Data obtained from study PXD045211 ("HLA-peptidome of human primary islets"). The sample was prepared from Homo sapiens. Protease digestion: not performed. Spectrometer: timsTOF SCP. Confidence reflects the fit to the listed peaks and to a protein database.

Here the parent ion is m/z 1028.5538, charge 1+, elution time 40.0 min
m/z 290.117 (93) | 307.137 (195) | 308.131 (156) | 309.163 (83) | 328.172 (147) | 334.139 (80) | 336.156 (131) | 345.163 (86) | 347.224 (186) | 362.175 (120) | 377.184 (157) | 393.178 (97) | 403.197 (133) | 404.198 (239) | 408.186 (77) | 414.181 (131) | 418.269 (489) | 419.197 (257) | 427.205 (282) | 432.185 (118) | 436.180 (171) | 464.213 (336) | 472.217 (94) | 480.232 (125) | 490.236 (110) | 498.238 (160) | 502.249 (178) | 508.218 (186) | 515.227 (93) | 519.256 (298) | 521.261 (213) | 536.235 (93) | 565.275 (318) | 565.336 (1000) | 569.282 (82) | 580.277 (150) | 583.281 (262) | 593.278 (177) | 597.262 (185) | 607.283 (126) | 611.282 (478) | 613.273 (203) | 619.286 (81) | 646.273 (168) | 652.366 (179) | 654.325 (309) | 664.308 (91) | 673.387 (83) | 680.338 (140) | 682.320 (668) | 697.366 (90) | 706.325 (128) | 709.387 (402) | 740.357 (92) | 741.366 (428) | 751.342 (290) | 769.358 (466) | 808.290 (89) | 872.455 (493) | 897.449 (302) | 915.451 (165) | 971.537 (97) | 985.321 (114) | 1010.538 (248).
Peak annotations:
347.224	y3+
377.184	b4+
393.178	internal SFAS
418.269	y4+
464.213	b5+
565.336	y5+
583.281	a6+
593.278	b6-H2O+
611.282	b6+
652.366	y6+
654.325	a7+
664.308	b7-H2O+
682.320	b7+
709.387	y7+
741.366	a8+
751.342	b8-H2O+
769.358	b8+
872.455	y8+
897.449	b9+
971.537	y9+
1010.538	parent-H2O+
Call: GVYGSFASKL
Posterior probability: 99%
Modifications: none
Molecular formula: C48H73N11O14
Theoretical neutral mass: 1027.5338 Da
Share of listed intensity explained: 53%
Bond coverage: 9 of 9
Source protein: Antizyme inhibitor 1 (AZIN1, O14977)
Protein positions: 319-328
Order not fixed by the main ion series: none